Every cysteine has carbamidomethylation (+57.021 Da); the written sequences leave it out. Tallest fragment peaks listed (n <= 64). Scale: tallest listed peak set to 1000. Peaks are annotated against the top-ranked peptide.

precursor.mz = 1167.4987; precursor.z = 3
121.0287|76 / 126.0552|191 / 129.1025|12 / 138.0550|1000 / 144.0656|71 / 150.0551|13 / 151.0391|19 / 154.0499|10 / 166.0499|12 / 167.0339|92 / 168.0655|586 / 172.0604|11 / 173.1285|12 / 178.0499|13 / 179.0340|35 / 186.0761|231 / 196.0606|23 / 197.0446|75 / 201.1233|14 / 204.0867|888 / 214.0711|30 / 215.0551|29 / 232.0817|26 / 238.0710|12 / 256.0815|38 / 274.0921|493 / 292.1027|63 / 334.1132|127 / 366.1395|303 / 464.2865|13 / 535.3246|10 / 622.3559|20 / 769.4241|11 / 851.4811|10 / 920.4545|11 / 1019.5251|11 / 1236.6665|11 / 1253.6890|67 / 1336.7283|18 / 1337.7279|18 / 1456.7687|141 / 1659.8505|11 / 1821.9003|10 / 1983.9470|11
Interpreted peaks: y4 464.2865; y5 535.3246; y6 622.3559; y7 769.4241; b2 201.1233; y1-H2O 129.1025; b9-NH3 920.4545; b10-NH3 1019.5251; a2 173.1285; ox HexNAc fragment 138.0550; ox HexNAc fragment 144.0656; ox HexNAc-2H2O 168.0655; ox HexNAc-H2O 186.0761; ox HexNAc 204.0867; ox NeuAc-H2O 274.0921; ox NeuAc 292.1027; ox HexHexNAc 366.1395; Y0 1253.6890; Y1 1456.7687; Y2 1659.8505; Y3 1821.9003; Y4 1983.9470
Hits:
1. TVLGN[Glycan:HexNAc5Hex4NeuAc2]FSAFVAK selected as M+1 - 0.90
Explained intensity: 82%
Bonds covered: 5 of 11
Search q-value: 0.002
Protein match: Albumin (ALB, P35747)
Protein positions: 569-580
Neutral mass: 3499.474 Da (M+1 peak)
Order not fixed by the main ion series: T1-V2, L3-N5, F9-K12

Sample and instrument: Sample organism: Equus caballus. Synovial fluid from horses with varying osteoarthritis severity was analysed by label-free proteomics, both native and after ProteoMiner depletion. The study aims to find protein markers that stratify osteoarthritis severity. Sample conditions: material: synovial fluid; extract: native (no depletion). Digestion protease: trypsin. Which instrument? Q Exactive.